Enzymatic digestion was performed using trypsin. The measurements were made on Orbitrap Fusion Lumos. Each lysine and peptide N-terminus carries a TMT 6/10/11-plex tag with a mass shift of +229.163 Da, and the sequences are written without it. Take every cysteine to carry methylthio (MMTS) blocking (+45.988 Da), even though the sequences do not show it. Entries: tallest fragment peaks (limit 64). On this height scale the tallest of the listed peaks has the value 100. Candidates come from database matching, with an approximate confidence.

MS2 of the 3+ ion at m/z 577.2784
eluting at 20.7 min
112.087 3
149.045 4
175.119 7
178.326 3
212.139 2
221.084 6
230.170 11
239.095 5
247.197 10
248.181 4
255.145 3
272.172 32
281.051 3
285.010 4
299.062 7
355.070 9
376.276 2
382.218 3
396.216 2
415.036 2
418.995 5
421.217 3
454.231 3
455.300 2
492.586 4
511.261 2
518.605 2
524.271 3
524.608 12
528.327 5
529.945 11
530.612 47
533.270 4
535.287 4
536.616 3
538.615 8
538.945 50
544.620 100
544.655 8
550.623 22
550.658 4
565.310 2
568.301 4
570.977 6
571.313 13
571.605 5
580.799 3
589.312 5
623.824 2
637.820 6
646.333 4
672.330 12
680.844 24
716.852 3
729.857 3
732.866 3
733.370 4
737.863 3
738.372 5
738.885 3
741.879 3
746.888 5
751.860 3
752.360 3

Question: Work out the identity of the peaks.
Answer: y1 +R at 175.119, y2 +P at 272.172, b4++ at 396.216, b6++ +TE at 511.261, b7++ +R at 589.312, b8++ +N at 646.333, y2-NH3 at 255.145, y7-H3PO4++ at 421.217, b7-NH3++ at 580.799, b8-NH3++ at 637.820, b9-H3PO4++ at 680.844, precursor-H3PO4+++ at 544.620, precursor-NH3+++ at 571.605, imm(R-NH3) at 112.087, tag ion at 230.170

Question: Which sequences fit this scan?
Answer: ERFETERNS(+79.97)PR (0.99)

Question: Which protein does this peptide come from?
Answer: Isoform 5 of LIM domain-binding protein 3 (Ldb3, Q9JKS4-5), residues 297 to 307.

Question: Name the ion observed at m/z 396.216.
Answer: The annotation at m/z 396.216 is b4++, which stands for the first 4 residues (ERFE), charge 2+.

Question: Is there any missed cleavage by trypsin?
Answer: The chain stayed uncut after R2 and R7, which makes 2.

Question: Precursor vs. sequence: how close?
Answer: From the calculated m/z, 577.2789, an error of -0.8 ppm follows.